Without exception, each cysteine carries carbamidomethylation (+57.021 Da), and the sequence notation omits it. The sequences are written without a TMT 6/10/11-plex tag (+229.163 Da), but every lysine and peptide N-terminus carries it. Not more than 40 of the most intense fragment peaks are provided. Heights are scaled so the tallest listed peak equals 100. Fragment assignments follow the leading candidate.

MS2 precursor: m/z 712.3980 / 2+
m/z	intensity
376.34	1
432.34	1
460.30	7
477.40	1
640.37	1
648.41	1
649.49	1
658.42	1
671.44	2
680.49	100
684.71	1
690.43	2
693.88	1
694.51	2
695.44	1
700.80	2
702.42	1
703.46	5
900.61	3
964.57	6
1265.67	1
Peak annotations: 376.34: y1+ +K, 477.40: y2+ +T, 964.57: y7+, 460.30: b2+ +TE, 432.34: a2+, 703.46: precursor-H2O++
Candidate sequences:
  TEPAM[Oxidation]ATTK (90%)
Modifications: oxidation on M5 | Chemical formula: C55[13C]8H108N12[15N]2O20S | Mass error: +1.4 ppm

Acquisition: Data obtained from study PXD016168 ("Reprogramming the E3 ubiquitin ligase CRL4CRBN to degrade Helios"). The sample originates from Homo sapiens. Sample conditions: run type: fraction series; strain: Jurkat; material: cells; health: T-cell acute lymphoblastic leukemia cell line; time: 4 hours; tmt channels: vehicle (DMSO) x3, ALV1 1 µM, ALV2 1 µM; fraction: 14. Digestion protease: trypsin. Precursors were fragmented using CID; instrument: Orbitrap Fusion Lumos. Fragments were measured at unit resolution, so match them within 0.5 m/z.